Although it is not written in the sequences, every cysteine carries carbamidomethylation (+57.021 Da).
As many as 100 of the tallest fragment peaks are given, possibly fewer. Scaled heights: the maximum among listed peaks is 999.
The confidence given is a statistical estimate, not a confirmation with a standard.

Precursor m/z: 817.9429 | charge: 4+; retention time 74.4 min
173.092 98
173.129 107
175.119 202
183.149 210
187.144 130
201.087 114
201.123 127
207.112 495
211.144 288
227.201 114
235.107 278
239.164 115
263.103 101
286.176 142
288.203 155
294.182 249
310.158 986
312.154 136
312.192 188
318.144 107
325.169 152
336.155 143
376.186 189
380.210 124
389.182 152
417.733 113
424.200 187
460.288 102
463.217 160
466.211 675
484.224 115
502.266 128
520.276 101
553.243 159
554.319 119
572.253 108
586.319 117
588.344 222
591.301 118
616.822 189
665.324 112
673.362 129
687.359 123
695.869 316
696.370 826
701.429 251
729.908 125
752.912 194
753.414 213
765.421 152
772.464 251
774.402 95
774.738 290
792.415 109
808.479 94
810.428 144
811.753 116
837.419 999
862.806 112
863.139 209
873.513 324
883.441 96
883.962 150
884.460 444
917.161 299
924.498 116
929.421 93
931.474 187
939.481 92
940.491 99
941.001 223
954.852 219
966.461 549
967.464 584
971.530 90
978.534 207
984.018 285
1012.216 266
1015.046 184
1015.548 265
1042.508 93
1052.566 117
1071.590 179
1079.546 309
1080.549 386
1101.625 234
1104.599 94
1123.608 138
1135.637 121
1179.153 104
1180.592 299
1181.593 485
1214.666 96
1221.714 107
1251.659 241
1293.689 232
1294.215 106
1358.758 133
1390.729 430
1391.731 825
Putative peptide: YATALYSAASKLSQLDQVEKDLTALQATIR [0.99]
Elemental formula: C144H238N38O48; Precursor error: +2.3 ppm; Bond coverage: 20 of 29; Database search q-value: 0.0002; Neutral mass: 3267.742 Da; Order taken from the database: Y1-A2, S7-A8, Q14-V18, E19-K20, D21-L22, A27-T28
Fragment assignments:
  175.119 y1
  207.112 a2
  235.107 b2
  286.176 internal-TAL
  288.203 y2
  318.144 b3-H2O
  336.155 b3
  389.182 b4-H2O
  460.288 y4
  502.266 b5-H2O
  520.276 b5
  588.344 y5
  665.324 b6-H2O
  701.429 y6
  772.464 y7
  862.806 y24+++
  863.139 y24+++ 13C
  873.513 y8
  917.161 y25+++
  954.852 y26+++
  971.530 y17++
  978.534 y27+++
  1012.216 y28+++
  1015.046 y18++
  1015.548 y18++ 13C
  1071.590 y19++
  1101.625 y10
  1135.637 y20++
  1179.153 y21++
  1214.666 y22++
  1358.758 y12

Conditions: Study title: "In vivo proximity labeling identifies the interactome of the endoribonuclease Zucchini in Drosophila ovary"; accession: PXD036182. Sample origin: Drosophila melanogaster. Conditions of this sample: material: ovary; extract: streptavidin-enriched biotinylated peptides. Digestion enzyme: trypsin. The spectra come from Orbitrap Eclipse, and fragmentation was by HCD.